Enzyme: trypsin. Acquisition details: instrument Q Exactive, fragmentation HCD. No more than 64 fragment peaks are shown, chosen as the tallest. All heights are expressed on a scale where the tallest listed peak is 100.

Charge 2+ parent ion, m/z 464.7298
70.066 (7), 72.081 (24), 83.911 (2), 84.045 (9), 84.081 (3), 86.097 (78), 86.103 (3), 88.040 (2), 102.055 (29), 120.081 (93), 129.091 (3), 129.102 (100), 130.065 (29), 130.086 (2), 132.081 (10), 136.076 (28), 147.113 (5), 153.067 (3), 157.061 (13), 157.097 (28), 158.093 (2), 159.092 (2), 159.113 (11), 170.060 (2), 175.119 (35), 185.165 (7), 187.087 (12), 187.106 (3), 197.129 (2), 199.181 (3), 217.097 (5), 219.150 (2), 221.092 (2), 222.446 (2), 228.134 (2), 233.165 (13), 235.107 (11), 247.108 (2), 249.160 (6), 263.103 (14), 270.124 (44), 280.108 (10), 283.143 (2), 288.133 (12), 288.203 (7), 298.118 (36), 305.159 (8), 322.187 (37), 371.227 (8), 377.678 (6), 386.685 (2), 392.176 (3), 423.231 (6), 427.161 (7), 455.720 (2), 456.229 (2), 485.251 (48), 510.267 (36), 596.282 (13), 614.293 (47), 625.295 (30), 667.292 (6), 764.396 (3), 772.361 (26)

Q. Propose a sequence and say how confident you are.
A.
#1 GVFDSTFR - almost certain

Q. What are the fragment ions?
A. {"72.081": "imm(V)", "88.040": "imm(D)", "120.081": "imm(F)", "129.102": "a(2)", "157.097": "b(2)", "158.093": "y(1)-NH3", "175.119": "y(1)", "235.107": "int(FD-CO)", "263.103": "int(FD)", "305.159": "y(2)-NH3", "322.187": "y(2)", "377.678": "y(6)-H2O(2+)", "386.685": "y(6)(2+)", "423.231": "y(3)", "455.720": "p-H2O(2+)", "510.267": "y(4)", "625.295": "y(5)", "772.361": "y(6)"}

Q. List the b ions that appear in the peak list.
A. b2.

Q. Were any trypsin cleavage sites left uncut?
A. Zero.

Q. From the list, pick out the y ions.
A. y1, y2, y3, y4, y5 and y6.

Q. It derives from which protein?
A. VWFA domain-containing protein (PSYICH_LOCUS4565, A0A9P0CR17), residues 343 to 350.